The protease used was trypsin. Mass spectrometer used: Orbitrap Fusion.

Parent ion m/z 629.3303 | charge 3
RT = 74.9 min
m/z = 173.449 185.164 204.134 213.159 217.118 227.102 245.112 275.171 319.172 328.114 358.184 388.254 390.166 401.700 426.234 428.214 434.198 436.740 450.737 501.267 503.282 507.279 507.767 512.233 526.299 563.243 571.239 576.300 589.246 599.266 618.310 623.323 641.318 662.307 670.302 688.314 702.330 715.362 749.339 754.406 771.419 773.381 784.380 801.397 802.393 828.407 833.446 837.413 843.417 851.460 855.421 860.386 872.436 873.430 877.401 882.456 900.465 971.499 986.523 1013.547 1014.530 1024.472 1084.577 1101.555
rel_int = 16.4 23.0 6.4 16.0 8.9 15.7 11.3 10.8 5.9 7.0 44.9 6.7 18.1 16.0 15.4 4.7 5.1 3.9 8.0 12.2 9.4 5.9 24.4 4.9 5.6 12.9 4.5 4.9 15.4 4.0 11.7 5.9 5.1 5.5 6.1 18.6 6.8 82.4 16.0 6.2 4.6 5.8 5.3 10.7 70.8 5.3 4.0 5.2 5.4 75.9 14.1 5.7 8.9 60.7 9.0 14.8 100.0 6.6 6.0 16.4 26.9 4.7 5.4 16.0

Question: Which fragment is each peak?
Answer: a2+ at 185.164 | y2+ at 204.134 | b2+ at 213.159 | y3+ at 275.171 | PDD internal at 328.114 | y7++ at 358.184 | y4+ at 388.254 | y8++ at 401.700 | y9-H2O++ at 428.214 | b8++ at 450.737 | y5+ at 503.282 | b9++ at 507.279 | PDDLA internal at 512.233 | y6+ at 618.310 | precursor-H2O+++ at 623.323 | y7+ at 715.362 | b7+ at 771.419 | y8-H2O+ at 784.380 | y8+ at 802.393 | y16-H2O++ at 828.407 | y16++ at 837.413 | y9-H2O+ at 855.421 | y9+ at 873.430 | b8-H2O+ at 882.456 | b8+ at 900.465 | b9+ at 1013.547 | b10+ at 1084.577

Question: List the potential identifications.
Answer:
  VIVKEDSEIASPDDLAGK: 99%

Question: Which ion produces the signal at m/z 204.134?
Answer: m/z 204.134 represents y2+, namely the last 2 residues (GK), charge 1+.

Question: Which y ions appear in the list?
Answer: y2, y3, y4, y5, y6, y7, y8, y9 and y16.

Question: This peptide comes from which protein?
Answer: Polar amino acid transport system substrate-binding protein (ABID13_003438, A0A3E2VPV0, Enterocloster citroniae), residues 154 to 171.

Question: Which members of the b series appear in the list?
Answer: b2, b7, b8, b9 and b10.